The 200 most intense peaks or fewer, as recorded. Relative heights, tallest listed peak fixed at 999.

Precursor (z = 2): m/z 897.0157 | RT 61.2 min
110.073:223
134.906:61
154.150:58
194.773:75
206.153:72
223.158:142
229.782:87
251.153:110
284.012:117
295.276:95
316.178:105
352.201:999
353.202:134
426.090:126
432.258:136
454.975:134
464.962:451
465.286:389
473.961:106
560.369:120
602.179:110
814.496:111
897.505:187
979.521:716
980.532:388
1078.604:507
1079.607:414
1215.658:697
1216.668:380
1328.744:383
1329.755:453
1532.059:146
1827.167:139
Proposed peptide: ITHILHVSFLAEASVR
Confidence: 90%
Mods: none
Elemental formula: C82H133N23O22
Calculated monoisotopic mass: 1791.9996 Da
Precursor mass error: +9.6 ppm
Cleavages seen: 6 of 15
From protein: Nectin-4 (NECTIN4, Q96NY8)
Matched peaks: 352.201 b(3) | 979.521 y(9) | 1215.658 y(11) | 1078.604 y(10) | 1329.755 y(12) iso1 | 1079.607 y(10) iso1 | 465.286 b(4) | 980.532 y(9) iso1 | 1328.744 y(12) | 1216.668 y(11) iso1 | 110.073 H immonium | 223.158 internal-HI-CO | 432.258 y(4) | 353.202 b(3) iso1 | 560.369 b(5)-H2O | 814.496 b(7) | 251.153 internal-HI

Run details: Biological source: Homo sapiens. The peptides result from digestion with trypsin. Fragmentation method: HCD.